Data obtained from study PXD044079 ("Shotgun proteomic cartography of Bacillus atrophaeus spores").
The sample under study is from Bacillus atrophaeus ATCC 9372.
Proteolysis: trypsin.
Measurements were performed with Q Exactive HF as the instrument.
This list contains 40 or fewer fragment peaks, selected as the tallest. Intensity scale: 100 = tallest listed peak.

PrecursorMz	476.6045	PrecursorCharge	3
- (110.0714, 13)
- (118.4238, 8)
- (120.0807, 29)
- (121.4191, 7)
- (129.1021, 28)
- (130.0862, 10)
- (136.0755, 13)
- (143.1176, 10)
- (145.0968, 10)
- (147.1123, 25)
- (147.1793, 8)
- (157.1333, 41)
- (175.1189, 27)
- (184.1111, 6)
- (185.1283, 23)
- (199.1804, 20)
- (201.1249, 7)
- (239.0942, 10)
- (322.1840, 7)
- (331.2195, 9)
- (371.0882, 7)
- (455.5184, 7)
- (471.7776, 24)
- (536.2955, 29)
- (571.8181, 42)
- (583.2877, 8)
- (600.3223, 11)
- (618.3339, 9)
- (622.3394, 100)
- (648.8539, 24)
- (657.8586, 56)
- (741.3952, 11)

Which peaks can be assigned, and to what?
y1 at 175.1189 | y2 at 331.2195 | y8++ at 471.7776 | y9++ at 536.2955 | y10++ at 571.8181 | y11++ at 622.3394 | y12++ at 657.8586 | b2 at 185.1283 | y6-NH3 at 741.3952 | y12-H2O++ at 648.8539 | b12-H2O++ at 618.3339 | a2 at 157.1333

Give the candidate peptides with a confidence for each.
IATAELANIAERR (firm, 99%)

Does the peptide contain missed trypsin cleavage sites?
n = 1; after R12.

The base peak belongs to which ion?
At m/z 622.3394 the ion is y11++, which denotes the last 11 residues (TAELANIAERR), charge 2+.

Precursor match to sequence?
The expected m/z is 476.6037, making the error +1.7 ppm.